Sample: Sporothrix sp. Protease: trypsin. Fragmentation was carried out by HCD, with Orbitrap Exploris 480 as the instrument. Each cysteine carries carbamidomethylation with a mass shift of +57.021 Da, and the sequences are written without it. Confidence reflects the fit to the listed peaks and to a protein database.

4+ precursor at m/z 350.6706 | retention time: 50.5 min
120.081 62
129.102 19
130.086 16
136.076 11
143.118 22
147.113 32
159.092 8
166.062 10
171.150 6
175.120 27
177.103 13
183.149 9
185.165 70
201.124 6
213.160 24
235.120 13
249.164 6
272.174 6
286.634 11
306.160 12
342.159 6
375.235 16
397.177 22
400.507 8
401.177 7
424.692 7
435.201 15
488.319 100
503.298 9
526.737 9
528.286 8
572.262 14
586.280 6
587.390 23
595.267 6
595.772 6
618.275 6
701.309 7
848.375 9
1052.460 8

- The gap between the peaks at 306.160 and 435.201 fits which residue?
  The gap equals 129.041 and corresponds to glutamate (E), which has a residue mass of 129.043.

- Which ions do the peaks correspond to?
  120.081  immonium F
175.120  y1
183.149  a2
286.634  y4(2+)
306.160  y2
342.159  int HGF
397.177  y9(3+)
424.692  y6(2+)
435.201  y3
526.737  y8(2+)
572.262  y4
586.280  int PHGFF
595.267  y9(2+)
595.772  y9(2+)+i
701.309  y5
848.375  y6
1052.460  y8

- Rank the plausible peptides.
  IPHGFFEHEMR - 0.99

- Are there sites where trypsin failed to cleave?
  Missed sites: 0.